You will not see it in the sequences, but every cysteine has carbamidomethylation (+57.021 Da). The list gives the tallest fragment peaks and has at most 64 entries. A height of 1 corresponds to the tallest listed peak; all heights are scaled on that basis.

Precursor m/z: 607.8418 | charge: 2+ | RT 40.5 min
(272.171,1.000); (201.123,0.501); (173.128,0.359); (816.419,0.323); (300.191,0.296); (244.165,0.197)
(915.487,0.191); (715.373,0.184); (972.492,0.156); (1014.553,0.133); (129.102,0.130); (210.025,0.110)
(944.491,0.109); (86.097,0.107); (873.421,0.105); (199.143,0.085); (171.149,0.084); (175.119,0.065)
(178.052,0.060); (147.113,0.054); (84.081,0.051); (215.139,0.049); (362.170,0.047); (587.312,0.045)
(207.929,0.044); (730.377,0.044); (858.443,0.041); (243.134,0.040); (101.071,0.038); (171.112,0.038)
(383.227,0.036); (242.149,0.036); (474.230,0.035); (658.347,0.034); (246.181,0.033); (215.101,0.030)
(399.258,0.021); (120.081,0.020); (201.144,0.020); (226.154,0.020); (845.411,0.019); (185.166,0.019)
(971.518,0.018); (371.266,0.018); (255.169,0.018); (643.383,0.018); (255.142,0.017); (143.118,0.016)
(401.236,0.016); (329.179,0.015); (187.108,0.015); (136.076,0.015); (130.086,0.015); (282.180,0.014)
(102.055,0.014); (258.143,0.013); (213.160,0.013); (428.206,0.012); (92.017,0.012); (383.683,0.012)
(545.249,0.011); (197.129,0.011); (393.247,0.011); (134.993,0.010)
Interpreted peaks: y1 at 175.119, y2 at 272.171, y4 at 474.230, y5 at 587.312, y6 at 658.347, y7 at 715.373, y8 at 816.419, y9 at 915.487, y10 at 1014.553, b2 at 201.123, b3 at 300.191, b4 at 399.258, y2-NH3 at 255.142, b3-H2O at 282.180, a2 at 173.128, a4 at 371.266, int. VV-CO at 171.149, int. VV at 199.143, int. GAI at 242.149, int. VTG at 258.143, int. VTGA at 329.179, imm(L/I) at 86.097
Sequence: TVVVTGAISDPR, probability 0.99
Modifications: none
Molecular formula: C52H91N15O18
Mass error: +2.0 ppm
Intensity explained: 67%
Taxon: Amycolatopsis mediterranei
Neutral mass: 1213.669 Da
Order not fixed by the main ion series: T1-V2, S9-D10

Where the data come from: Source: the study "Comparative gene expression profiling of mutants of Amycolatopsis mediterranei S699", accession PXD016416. The sample analysed here came from Amycolatopsis mediterranei S699. Digestion was done with trypsin. The mass spectrometer used for acquisition was Q Exactive.